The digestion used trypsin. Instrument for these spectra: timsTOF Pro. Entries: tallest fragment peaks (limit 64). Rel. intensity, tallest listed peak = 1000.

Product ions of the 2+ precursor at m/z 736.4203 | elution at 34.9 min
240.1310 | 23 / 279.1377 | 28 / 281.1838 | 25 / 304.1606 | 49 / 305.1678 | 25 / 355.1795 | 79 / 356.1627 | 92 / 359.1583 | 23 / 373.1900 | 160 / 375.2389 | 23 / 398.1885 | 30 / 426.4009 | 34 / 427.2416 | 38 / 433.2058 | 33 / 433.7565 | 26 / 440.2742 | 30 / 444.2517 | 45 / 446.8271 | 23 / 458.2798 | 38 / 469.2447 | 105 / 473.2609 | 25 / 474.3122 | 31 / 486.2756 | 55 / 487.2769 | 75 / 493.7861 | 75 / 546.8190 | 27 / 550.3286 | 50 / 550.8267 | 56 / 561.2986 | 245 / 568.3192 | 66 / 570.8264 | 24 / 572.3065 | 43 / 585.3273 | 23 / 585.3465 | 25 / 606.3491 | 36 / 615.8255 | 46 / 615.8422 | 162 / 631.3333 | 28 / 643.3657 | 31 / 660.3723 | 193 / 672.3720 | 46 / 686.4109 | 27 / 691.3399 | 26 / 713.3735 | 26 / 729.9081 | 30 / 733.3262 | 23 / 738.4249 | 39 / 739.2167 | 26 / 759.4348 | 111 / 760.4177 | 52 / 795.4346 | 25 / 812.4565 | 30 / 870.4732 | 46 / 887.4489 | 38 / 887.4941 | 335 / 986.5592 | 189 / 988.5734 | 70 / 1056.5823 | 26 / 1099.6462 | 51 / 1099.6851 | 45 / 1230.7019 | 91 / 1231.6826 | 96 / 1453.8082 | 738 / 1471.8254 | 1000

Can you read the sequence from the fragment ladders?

The 2+ precursor ion, m/z 736.4203, has neutral mass 1470.826 Da.

y series | from C-terminus | start H2O + H+ (19.018):
y2 304.1606: +285.1428 = a gap consistent with E + R, or V + W
y3 433.2058: +129.0452 = E
y4 561.2986: +128.0928 = K
y5 660.3723: +99.0737 = V
y6 759.4348: +99.0625 = V
y7 887.4941: +128.0593 = Q
y8 986.5592: +99.0651 = V
y9 1099.6462: +113.0870 = L/I
y10 1230.7019: +131.0557 = M
How far from the last y ion to MH+? 241.13 = a gap consistent with L/I + Q

b series | from N-terminus | start H+ (1.007):
b ion 373.1900: +372.1827 = residues not identified by this step
b ion 486.2756: +113.0856 = L/I
b ion 585.3465: +99.0709 = V
b ion 812.4565: +227.1100 = a gap consistent with L/I + N, or Q + V

Together the steps give (241.13 Da)MLVQVVKE(285.1428 Da), with each open stretch written as its mass. Leu and Ile weigh the same, so both are written L.

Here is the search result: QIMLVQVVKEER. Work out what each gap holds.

Gap 241.13 -> QI (241.143)
Gap 285.1428 -> ER (285.144)
Peptide mass: 1470.823 Da (calculated).

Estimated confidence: 99%
Peaks accounted for:
304.1606 y2
355.1795 b3-H2O
356.1627 b3-NH3
373.1900 b3
433.2058 y3
444.2517 y7++
458.2798 a4
469.2447 b4-NH3
486.2756 b4
493.7861 y8++
550.3286 y9++
550.8267 y9++ M+1
561.2986 y4
568.3192 b5-NH3
585.3465 b5
615.8422 y10++
660.3723 y5
759.4348 y6
795.4346 b7-NH3
812.4565 b7
870.4732 y7-NH3
887.4941 y7
986.5592 y8
1099.6462 y9
1230.7019 y10
1471.8254 p